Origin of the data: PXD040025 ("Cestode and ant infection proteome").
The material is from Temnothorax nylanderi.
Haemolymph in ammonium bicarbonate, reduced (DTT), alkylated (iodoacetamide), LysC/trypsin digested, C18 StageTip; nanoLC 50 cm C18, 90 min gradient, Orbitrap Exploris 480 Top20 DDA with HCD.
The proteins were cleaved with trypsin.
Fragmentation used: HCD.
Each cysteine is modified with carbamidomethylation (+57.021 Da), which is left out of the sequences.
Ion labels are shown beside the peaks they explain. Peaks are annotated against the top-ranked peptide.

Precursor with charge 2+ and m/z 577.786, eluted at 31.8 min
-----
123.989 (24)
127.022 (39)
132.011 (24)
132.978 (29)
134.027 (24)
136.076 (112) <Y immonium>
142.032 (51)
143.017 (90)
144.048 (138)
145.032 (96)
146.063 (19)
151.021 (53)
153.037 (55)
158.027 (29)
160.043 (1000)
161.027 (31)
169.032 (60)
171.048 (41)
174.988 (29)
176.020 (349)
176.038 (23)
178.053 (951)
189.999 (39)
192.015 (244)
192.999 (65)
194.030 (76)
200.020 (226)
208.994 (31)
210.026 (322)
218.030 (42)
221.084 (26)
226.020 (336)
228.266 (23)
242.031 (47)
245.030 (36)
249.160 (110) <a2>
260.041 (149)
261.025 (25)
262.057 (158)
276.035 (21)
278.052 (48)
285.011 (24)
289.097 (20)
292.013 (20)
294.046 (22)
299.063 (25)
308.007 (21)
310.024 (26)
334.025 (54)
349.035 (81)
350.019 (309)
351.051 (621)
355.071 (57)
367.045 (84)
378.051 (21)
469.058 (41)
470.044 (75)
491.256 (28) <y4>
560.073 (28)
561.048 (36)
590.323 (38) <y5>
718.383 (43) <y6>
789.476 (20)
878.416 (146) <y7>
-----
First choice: YICQVQTSR
Chance of being right: 0.90
Other candidates: none close
PTMs: only the fixed ones; Matched intensity: 7%; Bond coverage: 4 of 8; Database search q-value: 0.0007; Order not shown by the fragments: Y1-I2, Q6-R9